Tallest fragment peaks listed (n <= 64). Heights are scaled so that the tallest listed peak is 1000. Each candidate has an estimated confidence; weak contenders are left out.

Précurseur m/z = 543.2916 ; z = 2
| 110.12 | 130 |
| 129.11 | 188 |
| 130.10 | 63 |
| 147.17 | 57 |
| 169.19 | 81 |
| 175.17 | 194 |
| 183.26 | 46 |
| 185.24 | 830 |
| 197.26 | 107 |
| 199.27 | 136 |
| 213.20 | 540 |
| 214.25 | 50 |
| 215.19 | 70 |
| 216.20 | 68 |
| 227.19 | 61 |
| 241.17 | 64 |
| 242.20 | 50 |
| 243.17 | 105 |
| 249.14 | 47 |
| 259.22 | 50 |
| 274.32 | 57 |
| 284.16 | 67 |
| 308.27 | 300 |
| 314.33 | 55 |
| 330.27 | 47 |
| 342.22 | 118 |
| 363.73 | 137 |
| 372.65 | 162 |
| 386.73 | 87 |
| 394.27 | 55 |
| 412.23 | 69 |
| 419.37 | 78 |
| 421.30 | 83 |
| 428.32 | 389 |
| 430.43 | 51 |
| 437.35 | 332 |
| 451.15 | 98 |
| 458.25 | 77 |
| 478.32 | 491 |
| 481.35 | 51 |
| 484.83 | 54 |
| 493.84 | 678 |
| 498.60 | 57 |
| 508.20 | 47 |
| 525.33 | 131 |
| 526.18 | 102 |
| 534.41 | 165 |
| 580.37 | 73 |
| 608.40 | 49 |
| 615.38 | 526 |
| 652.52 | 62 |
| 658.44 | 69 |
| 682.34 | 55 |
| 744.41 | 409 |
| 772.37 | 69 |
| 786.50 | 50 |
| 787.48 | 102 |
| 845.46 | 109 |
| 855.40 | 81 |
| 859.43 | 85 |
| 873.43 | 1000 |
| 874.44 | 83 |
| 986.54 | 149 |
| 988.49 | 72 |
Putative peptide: VLEEHGFVR
Confidence in the match: 99%
Modifications: none
Precursor error: +1.9 ppm
Bonds covered: 8 of 8
Taxon: Salmonella phage
Precursor neutral mass: 1084.569 Da
Stretches of unproven order: none
Ion assignments: 110.12 Imm-H, 175.17 y1, 185.24 a2, 213.20 b2, 274.32 y2, 308.27 y5^2, 314.33 a3, 342.22 b3, 363.73 y6-18^2, 372.65 y6^2, 421.30 y3, 428.32 y7-18^2, 437.35 y7^2, 478.32 y4, 493.84 y8^2, 534.41 p-18^2, 580.37 a5, 608.40 b5, 615.38 y5, 744.41 y6, 855.40 y7-18, 873.43 y7, 874.44 y7+i, 986.54 y8

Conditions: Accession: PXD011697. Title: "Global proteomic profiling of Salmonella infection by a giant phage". Sample: Salmonella phage SPN3US. Conditions of this sample: material: cells; medium: M9CA medium with glucose. The digest was prepared with trypsin. Run on Orbitrap Fusion Lumos. MS2 resolution: low (0.5 m/z tolerance).